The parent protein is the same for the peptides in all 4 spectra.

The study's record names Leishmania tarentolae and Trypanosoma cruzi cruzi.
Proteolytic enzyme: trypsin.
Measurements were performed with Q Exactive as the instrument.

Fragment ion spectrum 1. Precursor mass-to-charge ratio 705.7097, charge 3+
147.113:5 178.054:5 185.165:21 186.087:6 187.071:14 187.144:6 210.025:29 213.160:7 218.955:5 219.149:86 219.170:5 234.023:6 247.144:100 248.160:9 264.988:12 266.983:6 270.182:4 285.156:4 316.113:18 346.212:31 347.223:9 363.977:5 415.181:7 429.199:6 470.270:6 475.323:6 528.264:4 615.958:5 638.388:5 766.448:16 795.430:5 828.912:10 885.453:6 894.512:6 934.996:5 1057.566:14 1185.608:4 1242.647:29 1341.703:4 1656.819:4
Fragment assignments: y1 at 147.113, VI-CO internal at 185.165, GQ internal at 186.087, GE internal at 187.071, VI internal at 213.160, a2 at 219.149, b2 at 247.144, y2 at 248.160, VIG internal at 270.182, VGQ internal at 285.156, GEE internal at 316.113, b3 at 346.212, y3 at 347.223, GEEV internal at 415.181, IGEE internal at 429.199, y4 at 475.323, y5 at 638.388, y7 at 766.448, y15 2+ at 828.912, y16 2+ at 885.453, y8 at 894.512, y17 2+ at 934.996, y9 at 1057.566, y10 at 1185.608, y11 at 1242.647, y12 at 1341.703, y15 at 1656.819
Putative peptide: VFVIGEEVGQYQGAYKVTK
Estimated probability: 99%

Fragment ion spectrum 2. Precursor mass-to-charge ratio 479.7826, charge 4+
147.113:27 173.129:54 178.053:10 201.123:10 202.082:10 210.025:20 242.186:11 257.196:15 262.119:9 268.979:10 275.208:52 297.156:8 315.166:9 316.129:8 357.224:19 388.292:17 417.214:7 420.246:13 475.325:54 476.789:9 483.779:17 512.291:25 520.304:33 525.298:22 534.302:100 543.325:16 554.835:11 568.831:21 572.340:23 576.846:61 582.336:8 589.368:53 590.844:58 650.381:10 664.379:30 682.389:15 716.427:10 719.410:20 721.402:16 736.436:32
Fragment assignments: y1 at 147.113, a2 at 173.129, b2 at 201.123, NS internal at 202.082, IK internal at 242.186, y2-H2O at 257.196, FN internal at 262.119, y2 at 275.208, NSI-H2O internal at 297.156, NSI internal at 315.166, b3 at 357.224, y3 at 388.292, y4 at 475.325, b8 2+ at 483.779, b9-H2O 2+ at 525.298, b9 2+ at 534.302, y5-NH3 at 572.340, b10-NH3 2+ at 582.336, y5 at 589.368, b10 2+ at 590.844, b11 2+ at 664.379, b6 at 682.389, y6-NH3 at 719.410, b12 2+ at 721.402, y6 at 736.436
Putative peptide: SLRPLDRQTIFNSIKK
Estimated probability: 99%

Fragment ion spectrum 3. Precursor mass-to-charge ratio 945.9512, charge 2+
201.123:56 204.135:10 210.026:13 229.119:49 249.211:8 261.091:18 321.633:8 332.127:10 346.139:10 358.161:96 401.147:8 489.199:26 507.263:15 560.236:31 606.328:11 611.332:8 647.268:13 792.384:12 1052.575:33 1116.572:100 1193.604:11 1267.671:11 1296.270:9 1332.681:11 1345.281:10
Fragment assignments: a2 at 201.123, b2 at 229.119, EM internal at 261.091, EMA internal at 332.127, b3 at 358.161, b4 at 489.199, y5 at 507.263, b5 at 560.236, y6 at 606.328, b6 at 647.268, y8 at 792.384, y11-CH4SO at 1052.575, y11 at 1116.572, y13-CH4SO at 1267.671
Putative peptide: DIEMASQPQVADVM(+15.99)AAAK
Estimated probability: 99%

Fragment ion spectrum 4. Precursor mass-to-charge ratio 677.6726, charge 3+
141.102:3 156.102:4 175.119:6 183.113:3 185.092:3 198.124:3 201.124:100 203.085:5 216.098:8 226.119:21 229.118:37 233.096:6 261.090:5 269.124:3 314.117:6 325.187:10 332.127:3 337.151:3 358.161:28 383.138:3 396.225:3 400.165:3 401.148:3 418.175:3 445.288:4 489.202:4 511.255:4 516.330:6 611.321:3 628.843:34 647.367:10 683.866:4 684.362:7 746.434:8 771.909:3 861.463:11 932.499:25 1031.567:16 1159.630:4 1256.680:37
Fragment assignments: y1 at 175.119, QP-CO internal at 198.124, a2 at 201.124, MA internal at 203.085, SQ internal at 216.098, QP internal at 226.119, b2 at 229.118, EM-CO internal at 233.096, EM internal at 261.090, EMA-H2O internal at 314.117, PQV internal at 325.187, EMA internal at 332.127, b3 at 358.161, PQVA internal at 396.225, MASQ internal at 418.175, y4 at 445.288, b4 at 489.202, PQVAD internal at 511.255, y5 at 516.330, y12 2+ at 628.843, y6 at 647.367, y13-H2O 2+ at 683.866, y13-NH3 2+ at 684.362, y7 at 746.434, y15 2+ at 771.909, y8 at 861.463, y9 at 932.499, y10 at 1031.567, y11 at 1159.630, y12 at 1256.680
Putative peptide: DIEMASQPQVADVMAAAKR
Estimated probability: 99%

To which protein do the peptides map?
Pyruvate dehydrogenase E1 component subunit beta (LtaPh_2518000, A0A640KP99, Leishmania tarentolae).

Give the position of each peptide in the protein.
VFVIGEEVGQYQGAYKVTK (45-63), SLRPLDRQTIFNSIKK (262-277), DIEMASQPQVADVMAAAK (329-346), DIEMASQPQVADVMAAAKR (329-347).

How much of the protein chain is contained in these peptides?
Covered: 54 of 350 residues = 15%.